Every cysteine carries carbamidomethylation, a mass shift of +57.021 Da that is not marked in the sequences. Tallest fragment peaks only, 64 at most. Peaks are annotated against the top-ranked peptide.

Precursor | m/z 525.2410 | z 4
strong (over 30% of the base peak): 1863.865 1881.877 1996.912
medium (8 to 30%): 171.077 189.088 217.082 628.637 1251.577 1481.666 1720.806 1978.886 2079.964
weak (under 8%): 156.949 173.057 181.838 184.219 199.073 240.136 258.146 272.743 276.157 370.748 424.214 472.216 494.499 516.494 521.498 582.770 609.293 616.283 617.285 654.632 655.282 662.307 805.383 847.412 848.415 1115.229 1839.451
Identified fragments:
int(DG) 173.057
a2+ 189.088
b2-H2O+ 199.073
b2+ 217.082
y2-H2O+ 258.146
y2+ 276.157
y7++ 424.214
y10++ 582.770
b6+ 617.285
y5+ 662.307
y14++ 805.383
y7+ 847.412
y11+ 1251.577
y13+ 1481.666
y15-NH3+ 1720.806
y17-H2O+ 1863.865
y17+ 1881.877
y18-H2O+ 1978.886
y18+ 1996.912
Interpretation: TDGSQKTESSTEGKEQEEK, 0.99
Monoisotopic mass: 2096.9346 Da; Mass error: +0.2 ppm; Share of listed intensity explained: 76%; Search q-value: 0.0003; Observed mass: 2096.935 Da

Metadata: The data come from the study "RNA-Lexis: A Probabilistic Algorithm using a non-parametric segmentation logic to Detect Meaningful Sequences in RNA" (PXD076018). Derived from Homo sapiens. Peptides were generated by digestion with trypsin. MS used: Orbitrap Exploris 480. Fragments with a clear isotope pattern were recalculated as singly charged ions.